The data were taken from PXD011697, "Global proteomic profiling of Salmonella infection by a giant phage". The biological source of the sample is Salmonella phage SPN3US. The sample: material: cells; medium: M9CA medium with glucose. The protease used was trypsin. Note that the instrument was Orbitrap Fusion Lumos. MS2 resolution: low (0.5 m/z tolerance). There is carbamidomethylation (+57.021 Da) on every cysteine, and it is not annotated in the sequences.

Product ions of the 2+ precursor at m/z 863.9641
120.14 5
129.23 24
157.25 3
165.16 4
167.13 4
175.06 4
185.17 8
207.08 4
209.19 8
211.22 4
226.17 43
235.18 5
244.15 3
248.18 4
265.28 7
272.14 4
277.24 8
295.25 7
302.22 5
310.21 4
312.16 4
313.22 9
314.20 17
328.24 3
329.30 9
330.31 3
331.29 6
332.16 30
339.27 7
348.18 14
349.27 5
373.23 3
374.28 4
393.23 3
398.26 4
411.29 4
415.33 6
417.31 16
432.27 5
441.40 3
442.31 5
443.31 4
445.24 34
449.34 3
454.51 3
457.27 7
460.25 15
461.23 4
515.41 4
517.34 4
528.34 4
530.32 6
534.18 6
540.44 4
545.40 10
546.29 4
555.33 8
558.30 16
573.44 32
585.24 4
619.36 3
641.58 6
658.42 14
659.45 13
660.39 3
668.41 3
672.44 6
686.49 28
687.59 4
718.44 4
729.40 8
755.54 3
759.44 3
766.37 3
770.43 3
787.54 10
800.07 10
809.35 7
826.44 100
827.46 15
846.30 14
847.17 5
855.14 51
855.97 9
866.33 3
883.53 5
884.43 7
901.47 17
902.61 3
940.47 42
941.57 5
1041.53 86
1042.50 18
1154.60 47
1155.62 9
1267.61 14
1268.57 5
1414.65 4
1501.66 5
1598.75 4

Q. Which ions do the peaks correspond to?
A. y1 +R (175.06) | y2 +P (272.14) | y3 +G (329.30) | y4 +Q (457.27) | y5 +Q (585.24) | y6 +S (672.44) | y7 +G (729.40) | y8 +P (826.44) | y9 +N (940.47) | y10 +T (1041.53) | y11 +I (1154.60) | y12 +L (1267.61) | y15 +PSF (1598.75) | y15^2 (800.07) | b2 +KP (226.17) | b3 +S (313.22) | b4 +F (460.25) | b5 +L (573.44) | b6 +I (686.49) | b7 +T (787.54) | b8 +N (901.47) | y3-NH3 (312.16) | y8-NH3 (809.35) | b2-NH3 (209.19) | b3-H2O (295.25) | b4-H2O (442.31) | b5-H2O (555.33) | b6-H2O (668.41) | b7-NH3 (770.43) | b8-H2O (883.53) | b8-NH3 (884.43) | a4 (432.27) | a5 (545.40) | a6 (658.42) | a7 (759.44) | parent-H2O^2 (855.14) | imm. F (120.14) | b4 13C (461.23) | b6 13C (687.59) | y8 13C (827.46) | b8 13C (902.61) | y9 13C (941.57) | y10 13C (1042.50) | y11 13C (1155.62) | y12 13C (1268.57)

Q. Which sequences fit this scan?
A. KPSFLITNPGSQQGPR - confident

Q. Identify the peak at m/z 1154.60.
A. That's y11 at m/z 1154.60, in other words the last 11 residues (ITNPGSQQGPR), charge 1+.

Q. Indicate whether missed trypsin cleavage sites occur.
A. Zero.

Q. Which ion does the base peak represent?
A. Peak at m/z 826.44, assigned y8: the last 8 residues (PGSQQGPR), charge 1+.

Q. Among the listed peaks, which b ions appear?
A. b2, b3, b4, b5, b6, b7 and b8.